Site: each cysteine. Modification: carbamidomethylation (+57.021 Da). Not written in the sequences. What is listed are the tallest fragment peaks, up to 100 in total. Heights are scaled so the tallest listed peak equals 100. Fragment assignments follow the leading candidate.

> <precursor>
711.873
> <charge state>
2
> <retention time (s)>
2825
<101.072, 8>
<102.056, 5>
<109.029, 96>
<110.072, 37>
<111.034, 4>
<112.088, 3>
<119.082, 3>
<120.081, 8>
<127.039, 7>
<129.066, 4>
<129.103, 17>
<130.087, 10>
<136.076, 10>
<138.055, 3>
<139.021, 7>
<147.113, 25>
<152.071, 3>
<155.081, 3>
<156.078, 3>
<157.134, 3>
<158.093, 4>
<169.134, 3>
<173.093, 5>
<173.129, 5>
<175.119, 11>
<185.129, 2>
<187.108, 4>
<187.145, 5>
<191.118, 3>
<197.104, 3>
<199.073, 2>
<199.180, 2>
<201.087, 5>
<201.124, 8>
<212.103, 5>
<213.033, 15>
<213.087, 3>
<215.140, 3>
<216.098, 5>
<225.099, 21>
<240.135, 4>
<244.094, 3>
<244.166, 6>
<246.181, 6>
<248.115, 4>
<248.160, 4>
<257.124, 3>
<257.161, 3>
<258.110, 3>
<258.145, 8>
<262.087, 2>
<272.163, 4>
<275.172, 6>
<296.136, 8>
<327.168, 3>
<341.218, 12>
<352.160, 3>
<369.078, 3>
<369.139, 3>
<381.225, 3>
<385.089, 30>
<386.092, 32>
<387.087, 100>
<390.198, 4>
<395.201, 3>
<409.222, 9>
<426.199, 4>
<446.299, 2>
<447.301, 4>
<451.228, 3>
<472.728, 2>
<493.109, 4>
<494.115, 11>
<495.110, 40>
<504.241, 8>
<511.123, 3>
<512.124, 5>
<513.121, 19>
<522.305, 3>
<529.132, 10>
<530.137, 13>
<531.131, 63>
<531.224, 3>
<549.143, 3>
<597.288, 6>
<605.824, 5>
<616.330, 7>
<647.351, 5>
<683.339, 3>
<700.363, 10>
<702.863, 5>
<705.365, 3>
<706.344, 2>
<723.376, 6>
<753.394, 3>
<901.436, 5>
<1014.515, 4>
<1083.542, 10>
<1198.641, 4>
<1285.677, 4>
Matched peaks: 147.113 is y1, 275.172 is y2, 390.198 is y3, 504.241 is y4, 700.363 is y6, 901.436 is y8, 451.228 is y8^2, 1014.515 is y9, 1198.641 is y11, 1285.677 is y12, 225.099 is b2, 296.136 is b3, 409.222 is b4, 522.305 is b5, 723.376 is b7, 129.103 is y1-H2O, 130.087 is y1-NH3, 257.161 is y2-H2O, 258.145 is y2-NH3, 683.339 is y6-NH3, 705.365 is b7-H2O, 706.344 is b7-NH3, 197.104 is a2, 381.225 is a4, 702.863 is p-H2O^2, 272.163 is int(SAI), 426.199 is int(PVND), 101.072 is imm(Q), 110.072 is imm(H)
Likeliest peptide: HSAILSNPVNDQK (confidence 0.99)
Mods: none
Calculated mass: 1421.7263 Da
Cleavages seen: 10 of 12
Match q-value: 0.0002
Protein: Syntaxin-1A homolog (unc-64, O16000)
Order taken from the database: S6-N7, P8-V9

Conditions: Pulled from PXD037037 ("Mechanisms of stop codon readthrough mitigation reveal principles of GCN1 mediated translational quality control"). Organisms in this study: Caenorhabditis elegans and Homo sapiens. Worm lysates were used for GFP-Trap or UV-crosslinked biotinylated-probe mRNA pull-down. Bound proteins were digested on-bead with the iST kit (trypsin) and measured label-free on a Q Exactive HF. The proteins had been digested by trypsin. MS/MS on Q Exactive HF, fragmentation by HCD.